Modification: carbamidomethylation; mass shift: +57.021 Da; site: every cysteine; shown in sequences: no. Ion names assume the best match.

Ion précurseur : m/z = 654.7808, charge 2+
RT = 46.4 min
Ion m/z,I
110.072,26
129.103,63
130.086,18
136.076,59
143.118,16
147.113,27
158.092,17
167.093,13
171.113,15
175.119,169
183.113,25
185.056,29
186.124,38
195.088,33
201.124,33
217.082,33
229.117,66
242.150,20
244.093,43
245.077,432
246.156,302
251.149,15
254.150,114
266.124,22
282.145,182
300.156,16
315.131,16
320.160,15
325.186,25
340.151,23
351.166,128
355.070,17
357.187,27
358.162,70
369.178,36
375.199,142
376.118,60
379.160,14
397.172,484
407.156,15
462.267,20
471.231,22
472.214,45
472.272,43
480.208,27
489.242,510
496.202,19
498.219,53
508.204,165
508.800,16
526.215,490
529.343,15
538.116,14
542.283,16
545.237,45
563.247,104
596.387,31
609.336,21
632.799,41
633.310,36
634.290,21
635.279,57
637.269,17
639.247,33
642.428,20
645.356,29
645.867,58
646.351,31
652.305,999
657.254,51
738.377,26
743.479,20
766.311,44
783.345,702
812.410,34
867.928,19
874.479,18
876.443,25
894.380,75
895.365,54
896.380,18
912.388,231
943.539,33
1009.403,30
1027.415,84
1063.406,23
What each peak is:
175.12  y1
246.16  y2
375.20  y3
489.24  y4
652.31  y5
783.35  y6
912.39  y7
1027.42  y8
282.15  b3
397.17  b4
526.22  b5
657.25  b6
1063.41  b9
158.09  y1-NH3
357.19  y3-H2O
471.23  y4-H2O
472.21  y4-NH3
634.29  y5-H2O
635.28  y5-NH3
894.38  y7-H2O
895.37  y7-NH3
1009.40  y8-H2O
379.16  b4-H2O
508.20  b5-H2O
639.25  b6-H2O
254.15  a3
369.18  a4
498.22  a5
143.12  GL-CO internal
171.11  GL internal
201.12  LD-CO internal
217.08  DE-CO internal
229.12  LD internal
244.09  NE internal
245.08  DE internal
315.13  NEA internal
340.15  LDE-H2O internal
358.16  LDE internal
376.12  DEM internal
407.16  YNE internal
136.08  imm(Y)
Best match: [Gln->pyro-Glu]-QGLDEMYNEAR
Estimated probability: 99%
Mods: cyclisation to pyroglutamate on the N-terminus
Chemical formula: C54H81N15O21S
Cleavages seen: 8 of 10
Source protein: RUN and FYVE domain-containing protein 2 (RUFY2, Q8WXA3)

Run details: Sample from Homo sapiens. The peptides come from proteins digested with trypsin. Fragmentation used: HCD.